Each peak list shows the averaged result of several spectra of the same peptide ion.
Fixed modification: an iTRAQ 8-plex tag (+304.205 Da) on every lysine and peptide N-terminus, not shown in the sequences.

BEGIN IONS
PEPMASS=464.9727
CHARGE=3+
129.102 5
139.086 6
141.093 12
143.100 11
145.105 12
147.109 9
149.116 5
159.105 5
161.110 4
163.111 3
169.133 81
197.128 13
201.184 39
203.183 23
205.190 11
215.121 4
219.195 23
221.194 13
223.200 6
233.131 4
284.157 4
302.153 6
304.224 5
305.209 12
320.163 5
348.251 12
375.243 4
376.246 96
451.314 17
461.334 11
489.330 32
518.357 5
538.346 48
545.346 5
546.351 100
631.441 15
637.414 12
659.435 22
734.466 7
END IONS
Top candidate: ALGLPVSK 99%
Elemental formula: C50[13C]14H113N15[15N]2O16
Share of listed intensity explained: 69%
Residues whose order the peaks leave open: none
Annotation: 169.13 internal PV-CO | 197.13 internal PV | 284.16 internal PVS | 305.21 cleaved tag | 348.25 a1 | 376.25 b1 | 451.31 y1 | 461.33 a2 | 489.33 b2 | 518.36 a3 | 538.35 y2 | 546.35 b3 | 631.44 a4 | 637.41 y3 | 659.44 b4 | 734.47 y4

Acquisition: The specimen is from Arabidopsis thaliana. Fragmentation was done with HCD.